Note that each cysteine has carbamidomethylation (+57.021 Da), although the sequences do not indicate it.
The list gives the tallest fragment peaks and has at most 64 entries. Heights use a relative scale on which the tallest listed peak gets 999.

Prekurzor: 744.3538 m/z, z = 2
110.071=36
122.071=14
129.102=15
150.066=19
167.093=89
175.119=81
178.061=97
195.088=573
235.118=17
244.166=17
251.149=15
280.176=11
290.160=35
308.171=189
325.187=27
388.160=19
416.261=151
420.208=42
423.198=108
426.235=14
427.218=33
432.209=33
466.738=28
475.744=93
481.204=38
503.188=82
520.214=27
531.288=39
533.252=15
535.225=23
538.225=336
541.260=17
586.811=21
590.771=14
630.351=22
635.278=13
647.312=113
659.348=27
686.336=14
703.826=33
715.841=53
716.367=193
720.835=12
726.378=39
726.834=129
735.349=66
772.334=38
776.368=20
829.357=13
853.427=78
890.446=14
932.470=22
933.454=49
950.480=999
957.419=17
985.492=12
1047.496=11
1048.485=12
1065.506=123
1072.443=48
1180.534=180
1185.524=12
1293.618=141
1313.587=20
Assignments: 175.119 (y(1) +R), 416.261 (y(3) +IQ), 531.288 (y(4) +D), 659.348 (y(5) +Q), 716.367 (y(6) +G), 853.427 (y(7) +H), 427.218 (y(7)++), 950.480 (y(8) +P), 475.744 (y(8)++), 1065.506 (y(9) +D), 533.252 (y(9)++), 1180.534 (y(10) +D), 590.771 (y(10)++), 1293.618 (y(11) +L), 647.312 (y(11)++), 715.841 (y(12)++ +H), 195.088 (b(2) +GH), 308.171 (b(3) +L), 423.198 (b(4) +D), 538.225 (b(5) +D), 635.278 (b(6) +P), 772.334 (b(7) +H), 829.357 (b(8) +G), 957.419 (b(9) +Q), 1072.443 (b(10) +D), 1185.524 (b(11) +I), 1313.587 (b(12) +Q), 932.470 (y(8)-H2O), 933.454 (y(8)-NH3), 466.738 (y(8)-H2O++), 1047.496 (y(9)-H2O), 1048.485 (y(9)-NH3), 290.160 (b(3)-H2O), 520.214 (b(5)-H2O), 167.093 (a(2)), 280.176 (a(3)), 735.349 (precursor-H2O++), 235.118 (internal-PH), 251.149 (internal-HL), 481.204 (internal-HLDD), 535.225 (internal-PHGQD), 110.071 (imm H)
Candidate: GHLDDPHGQDIQR (prob. 0.99)
Modifications: none
Chemical formula: C61H94N22O22
Monoisotopic mass: 1486.6913 Da
Mass error: +1.2 ppm
Share of listed intensity explained: 85%
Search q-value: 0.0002
Protein: Aconitate hydratase, mitochondrial (ACO1, P19414)
Species: Saccharomyces cerevisiae
Neutral mass: 1486.693 Da
Stretches of unproven order: none

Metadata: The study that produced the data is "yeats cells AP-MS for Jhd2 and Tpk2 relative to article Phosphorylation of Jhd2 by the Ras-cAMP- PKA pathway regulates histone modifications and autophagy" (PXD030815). Source species: Saccharomyces cerevisiae. Recorded for this sample: material: affinity-purified protein complexes from cell lysate; medium: YPD rich medium; time: grown to OD600 1.0; extract: anti-FLAG or IgG bead affinity purification, on-bead trypsin digest. The protease here was trypsin. Measured on Q Exactive HF (HCD).